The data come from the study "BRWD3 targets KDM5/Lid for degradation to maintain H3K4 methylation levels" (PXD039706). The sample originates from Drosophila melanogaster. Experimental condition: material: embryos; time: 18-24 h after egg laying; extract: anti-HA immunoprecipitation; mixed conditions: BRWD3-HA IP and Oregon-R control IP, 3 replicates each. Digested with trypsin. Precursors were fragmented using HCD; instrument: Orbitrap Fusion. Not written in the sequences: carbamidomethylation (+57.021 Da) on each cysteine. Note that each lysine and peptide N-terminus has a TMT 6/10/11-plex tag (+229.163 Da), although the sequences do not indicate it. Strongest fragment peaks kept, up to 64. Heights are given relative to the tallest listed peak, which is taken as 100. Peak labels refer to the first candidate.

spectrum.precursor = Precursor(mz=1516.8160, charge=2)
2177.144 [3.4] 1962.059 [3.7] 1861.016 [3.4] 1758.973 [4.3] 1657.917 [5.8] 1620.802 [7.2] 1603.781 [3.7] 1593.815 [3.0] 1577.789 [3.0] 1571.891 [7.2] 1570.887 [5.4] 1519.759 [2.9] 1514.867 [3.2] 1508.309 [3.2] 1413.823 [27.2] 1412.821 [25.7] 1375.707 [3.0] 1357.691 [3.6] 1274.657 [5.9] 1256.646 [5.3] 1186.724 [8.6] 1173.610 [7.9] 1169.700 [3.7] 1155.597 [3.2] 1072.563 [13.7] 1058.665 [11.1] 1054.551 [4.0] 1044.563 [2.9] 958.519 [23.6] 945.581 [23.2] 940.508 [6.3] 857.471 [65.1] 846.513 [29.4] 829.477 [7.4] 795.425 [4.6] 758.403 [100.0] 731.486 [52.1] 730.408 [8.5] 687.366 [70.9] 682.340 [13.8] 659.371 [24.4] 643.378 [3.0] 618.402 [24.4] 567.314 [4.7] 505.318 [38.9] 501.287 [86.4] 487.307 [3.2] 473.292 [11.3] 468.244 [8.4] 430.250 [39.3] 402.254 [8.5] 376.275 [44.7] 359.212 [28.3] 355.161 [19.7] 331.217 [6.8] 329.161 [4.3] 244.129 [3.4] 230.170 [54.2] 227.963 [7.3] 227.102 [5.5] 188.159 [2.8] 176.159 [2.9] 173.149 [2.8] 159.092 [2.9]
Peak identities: 376.275 = y1, 505.318 = y2, 618.402 = y3, 731.486 = y4, 846.513 = y5, 945.581 = y6, 1058.665 = y7, 1186.724 = y8, 1412.821 = y10, 1570.887 = y12, 1657.917 = y13, 1758.973 = y14, 359.212 = b1, 430.250 = b2, 501.287 = b3, 687.366 = b4, 758.403 = b5, 857.471 = b6, 958.519 = b7, 1072.563 = b8, 1173.610 = b9, 1274.657 = b10, 1375.707 = b11, 1519.759 = b13, 1620.802 = b14, 487.307 = y2-H2O, 1169.700 = y8-NH3, 940.508 = b7-H2O, 1054.551 = b8-H2O, 1155.597 = b9-H2O, 1256.646 = b10-H2O, 1357.691 = b11-H2O, 1603.781 = b14-NH3, 331.217 = a1, 402.254 = a2, 473.292 = a3, 659.371 = a4, 730.408 = a5, 829.477 = a6, 1044.563 = a8, 1508.309 = parent-NH3++, 227.102 = internal PE, 329.161 = internal AAW, 355.161 = internal PEQ, 468.244 = internal PEQI, 567.314 = internal PEQIV, 682.340 = internal PEQIVD, 159.092 = imm W, 230.170 = intact tag, 1413.823 = y10 13C, 1571.891 = y12 13C
Candidate: EAAWAVTNTTTSGTPEQIVDLIEK
Match confidence: high
Calculated mass: 3031.6119 Da
Precursor error: +1.8 ppm
Matched intensity: 95%
Bonds covered: 22 of 23
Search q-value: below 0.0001
From protein: Importin subunit alpha (Pen, P52295)
Location: 385-408
Neutral mass: 3031.617 Da
Residues the ladder does not order: P15-E16